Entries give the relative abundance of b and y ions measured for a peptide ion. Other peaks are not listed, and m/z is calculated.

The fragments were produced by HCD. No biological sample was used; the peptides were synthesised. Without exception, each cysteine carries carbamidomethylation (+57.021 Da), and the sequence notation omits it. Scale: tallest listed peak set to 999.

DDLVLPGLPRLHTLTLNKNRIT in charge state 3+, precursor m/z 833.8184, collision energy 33
1078.655 <80> y19++,
1029.121 <290> y18++,
972.579 <999> y17++,
959.563 <20> y8+,
924.052 <70> y16++,
858.516 <10> y7+,
839.000 <50> y14++,
745.432 <20> y6+,
556.298 <10> b5+,
443.214 <190> b4+,
344.145 <500> b3+,
231.061 <70> b2+

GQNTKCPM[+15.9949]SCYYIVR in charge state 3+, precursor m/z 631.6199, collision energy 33
1492.675 <20> y11+,
1364.580 <180> y10+,
1204.549 <529> y9+,
1107.496 <70> y8+,
1020.424 <10> b9+,
960.461 <739> y7+,
873.429 <390> y6+,
854.386 <250> y13++,
797.365 <150> y12++,
786.356 <20> b7+,
746.841 <220> y11++,
713.398 <799> y5+,
689.304 <160> b6+,
682.793 <170> y10++,
602.778 <310> y9++,
550.335 <809> y4+,
529.273 <10> b5+,
510.716 <40> b9++,
467.199 <20> b8++,
437.218 <40> y6++,
401.178 <80> b4+,
393.682 <10> b7++,
387.271 <360> y3+,
357.203 <20> y5++,
345.155 <20> b6++,
300.130 <70> b3+,
275.671 <10> y4++,
274.187 <210> y2+,
186.087 <999> b2+,
175.119 <330> y1+

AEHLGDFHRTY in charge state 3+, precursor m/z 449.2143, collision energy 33
1008.490 <260> y8+,
895.406 <649> y7+,
838.384 <100> y6+,
770.347 <20> b7+,
723.357 <370> y5+,
637.799 <20> y10++,
623.278 <260> b6+,
576.289 <909> y4+,
573.278 <320> y9++,
532.257 <30> b9++,
508.251 <50> b5+,
504.749 <390> y8++,
451.230 <100> b4+,
448.206 <450> y7++,
439.230 <789> y3+,
419.696 <90> y6++,
362.182 <999> y5++,
338.146 <619> b3+,
312.143 <10> b6++,
288.648 <889> y4++,
283.129 <100> y2+,
201.087 <150> b2+,
182.081 <130> y1+

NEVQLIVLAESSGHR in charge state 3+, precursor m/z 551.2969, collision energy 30
1181.664 <100> y11+,
1068.580 <260> y10+,
955.496 <579> y9+,
856.427 <719> y8+,
796.456 <100> b7+,
769.420 <20> y14++,
743.343 <879> y7+,
704.899 <160> y13++,
697.388 <240> b6+,
672.306 <490> y6+,
655.365 <170> y12++,
591.336 <220> y11++,
584.304 <170> b5+,
543.263 <370> y5+,
534.793 <120> y10++,
478.251 <140> y9++,
471.220 <50> b4+,
456.231 <130> y4+,
428.717 <130> y8++,
372.175 <80> y7++,
369.199 <80> y3+,
343.161 <230> b3+,
336.657 <20> y6++,
312.178 <20> y2+,
244.093 <999> b2+,
175.119 <170> y1+

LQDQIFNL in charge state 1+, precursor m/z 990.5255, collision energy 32
859.431 <20> b7+,
745.388 <70> b6+,
598.320 <300> b5+,
485.235 <929> b4+,
393.213 <70> y3+,
357.177 <999> b3+,
246.145 <70> y2+,
242.150 <869> b2+

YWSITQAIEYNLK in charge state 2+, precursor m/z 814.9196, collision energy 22
1482.726 <40> b12+,
1279.689 <999> y11+,
1255.599 <60> b10+,
1192.657 <190> y10+,
1092.536 <60> b9+,
1079.573 <669> y9+,
978.525 <280> y8+,
963.493 <40> b8+,
850.467 <320> y7+,
779.430 <240> y6+,
733.388 <100> y12++,
666.346 <250> y5+,
640.348 <50> y11++,
550.266 <50> b4+,
537.303 <150> y4+,
437.182 <240> b3+,
374.240 <100> y3+,
350.150 <659> b2+,
260.197 <30> y2+,
147.113 <100> y1+

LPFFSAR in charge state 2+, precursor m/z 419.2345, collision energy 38
724.378 <280> y6+,
627.325 <999> y5+,
480.257 <769> y4+,
362.692 <170> y6++,
333.188 <160> y3+,
246.156 <20> y2+,
211.144 <50> b2+,
175.119 <140> y1+